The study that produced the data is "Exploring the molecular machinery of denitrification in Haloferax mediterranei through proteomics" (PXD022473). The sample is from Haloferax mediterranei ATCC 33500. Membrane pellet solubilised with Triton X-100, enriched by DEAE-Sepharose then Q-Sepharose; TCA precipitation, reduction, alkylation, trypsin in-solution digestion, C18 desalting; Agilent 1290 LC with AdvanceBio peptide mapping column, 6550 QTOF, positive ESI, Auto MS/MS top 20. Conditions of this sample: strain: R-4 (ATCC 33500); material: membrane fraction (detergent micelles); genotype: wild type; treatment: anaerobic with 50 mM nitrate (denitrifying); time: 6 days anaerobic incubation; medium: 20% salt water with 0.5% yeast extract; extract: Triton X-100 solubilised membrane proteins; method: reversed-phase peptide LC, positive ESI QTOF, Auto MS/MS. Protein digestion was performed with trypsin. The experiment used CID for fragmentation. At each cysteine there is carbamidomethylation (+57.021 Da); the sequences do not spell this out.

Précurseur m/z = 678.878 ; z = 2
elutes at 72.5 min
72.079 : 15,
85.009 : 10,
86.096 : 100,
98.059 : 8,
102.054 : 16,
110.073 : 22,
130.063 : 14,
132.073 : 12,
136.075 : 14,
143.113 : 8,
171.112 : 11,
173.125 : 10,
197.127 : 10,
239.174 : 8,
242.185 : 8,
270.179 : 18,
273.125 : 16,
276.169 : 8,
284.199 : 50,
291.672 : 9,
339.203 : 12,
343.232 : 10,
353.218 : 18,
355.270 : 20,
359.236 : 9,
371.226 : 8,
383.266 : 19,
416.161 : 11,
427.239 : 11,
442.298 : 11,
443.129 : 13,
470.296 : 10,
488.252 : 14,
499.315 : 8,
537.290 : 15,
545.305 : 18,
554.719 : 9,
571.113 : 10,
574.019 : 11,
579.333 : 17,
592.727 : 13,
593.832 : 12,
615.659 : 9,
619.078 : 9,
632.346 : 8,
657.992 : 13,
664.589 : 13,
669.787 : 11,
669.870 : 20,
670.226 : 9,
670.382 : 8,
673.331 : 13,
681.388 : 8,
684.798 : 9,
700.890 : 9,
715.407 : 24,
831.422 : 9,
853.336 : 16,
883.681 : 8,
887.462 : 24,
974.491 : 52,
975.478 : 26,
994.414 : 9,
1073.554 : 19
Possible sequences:
* LGLVSGDGLGEALR - very high
Molecular formula: C58H101N17O20
Theoretical neutral mass: 1355.7409 Da
Protein match: Mn transporter (C439_18528, M0IKL1)
Neutral mass: 1355.741 Da
Order not fixed by the main ion series: L1-G2, G6-D7, G8-L9, G10-E11, A12-R14
Identified fragments: 72.079 (immonium V); 86.096 (immonium L/I); 102.054 (immonium E); 171.112 (b2); 284.199 (b3); 355.270 (a4); 359.236 (y3); 383.266 (b4); 470.296 (b5); 537.290 (y11++); 545.305 (y5); 593.832 (y12++); 669.870 (prec-H2O++); 715.407 (y7); 887.462 (y9); 974.491 (y10); 1073.554 (y11)